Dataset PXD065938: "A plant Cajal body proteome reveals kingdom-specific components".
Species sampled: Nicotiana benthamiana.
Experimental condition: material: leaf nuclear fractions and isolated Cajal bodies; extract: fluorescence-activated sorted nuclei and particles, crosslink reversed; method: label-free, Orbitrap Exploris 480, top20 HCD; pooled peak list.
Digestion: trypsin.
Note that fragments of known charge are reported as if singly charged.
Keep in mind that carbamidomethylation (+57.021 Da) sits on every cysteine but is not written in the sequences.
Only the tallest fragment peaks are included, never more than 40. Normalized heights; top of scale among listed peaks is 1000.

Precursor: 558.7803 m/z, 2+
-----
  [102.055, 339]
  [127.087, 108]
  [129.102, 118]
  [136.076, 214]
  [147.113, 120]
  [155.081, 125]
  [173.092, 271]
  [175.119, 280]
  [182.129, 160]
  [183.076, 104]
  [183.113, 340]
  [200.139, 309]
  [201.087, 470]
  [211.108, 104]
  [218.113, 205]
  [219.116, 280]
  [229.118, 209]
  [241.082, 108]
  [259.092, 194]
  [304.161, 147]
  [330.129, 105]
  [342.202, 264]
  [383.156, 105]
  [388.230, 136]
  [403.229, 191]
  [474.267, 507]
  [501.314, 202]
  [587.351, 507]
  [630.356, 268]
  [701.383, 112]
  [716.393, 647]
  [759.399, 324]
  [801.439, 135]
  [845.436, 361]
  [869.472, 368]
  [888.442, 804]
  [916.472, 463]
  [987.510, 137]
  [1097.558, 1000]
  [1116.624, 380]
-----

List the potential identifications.
EAAEELAVER, 0.99

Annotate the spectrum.
a1 = 102.06; a2 = 173.09; y1 = 175.12; b2-H2O = 183.08; b2 = 201.09; internal VE-H2O = 211.11; internal VE = 229.12; internal EE-H2O = 241.08; internal EE = 259.09; y2 = 304.16; internal AEE = 330.13; b4-H2O = 383.16; y3 = 403.23; y4 = 474.27; y5 = 587.35; y6 = 716.39; y7 = 845.44; y8 = 916.47; y9 = 987.51

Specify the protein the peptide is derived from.
ENHANCER OF AG-4 protein 2 isoform X1 (LOC107798599, A0AC58SCM5, Nicotiana tabacum), residues 1018 to 1027.

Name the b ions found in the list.
b2.

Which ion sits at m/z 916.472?
The m/z 916.472 peak is y8, meaning the last 8 residues (AEELAVER), charge 1+.

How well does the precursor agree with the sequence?
The expected m/z is 558.7802, making the error +0.2 ppm.